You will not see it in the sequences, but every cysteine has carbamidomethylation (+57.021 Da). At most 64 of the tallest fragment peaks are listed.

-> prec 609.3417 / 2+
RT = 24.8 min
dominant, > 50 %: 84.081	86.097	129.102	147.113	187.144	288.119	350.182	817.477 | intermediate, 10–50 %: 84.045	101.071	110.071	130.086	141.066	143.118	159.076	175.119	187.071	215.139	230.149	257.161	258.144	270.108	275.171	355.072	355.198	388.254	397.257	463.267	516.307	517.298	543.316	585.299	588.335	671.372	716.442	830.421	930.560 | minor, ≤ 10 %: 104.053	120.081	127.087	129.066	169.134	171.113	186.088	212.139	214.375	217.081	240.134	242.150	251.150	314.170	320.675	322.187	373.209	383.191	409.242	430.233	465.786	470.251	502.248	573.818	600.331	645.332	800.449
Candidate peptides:
  ADTITKAELQK [99%]
Modified residues: none
Formula: C52H92N14O19
Calculated monoisotopic mass: 1216.6663 Da
Explained intensity: 69%
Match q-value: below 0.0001
Protein match: Septin (DPMN_159526, A0A9D4IMX2)
Annotated peaks:
147.11 → y1
275.17 → y2
388.25 → y3
517.30 → y4
588.34 → y5
817.48 → y7
409.24 → y7++
930.56 → y8
465.79 → y8++
516.31 → y9++
573.82 → y10++
187.07 → b2
288.12 → b3
502.25 → b5
830.42 → b8
129.10 → y1-H2O
130.09 → y1-NH3
257.16 → y2-H2O
258.14 → y2-NH3
800.45 → y7-NH3
270.11 → b3-H2O
383.19 → b4-H2O
159.08 → a2
600.33 → precursor-H2O++
187.14 → int(TI-CO)
212.14 → int(TK-H2O)
215.14 → int(TI)
217.08 → int(DT)
230.15 → int(TK)
242.15 → int(LQ)
314.17 → int(AEL)
84.05 → immonium E-H2O
84.08 → immonium K-NH3
86.10 → immonium L/I
101.07 → immonium Q

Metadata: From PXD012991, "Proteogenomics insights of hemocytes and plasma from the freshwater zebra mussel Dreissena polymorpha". The biological material was derived from Dreissena polymorpha. Peptides were produced with trypsin as the protease. Instrument | Q Exactive.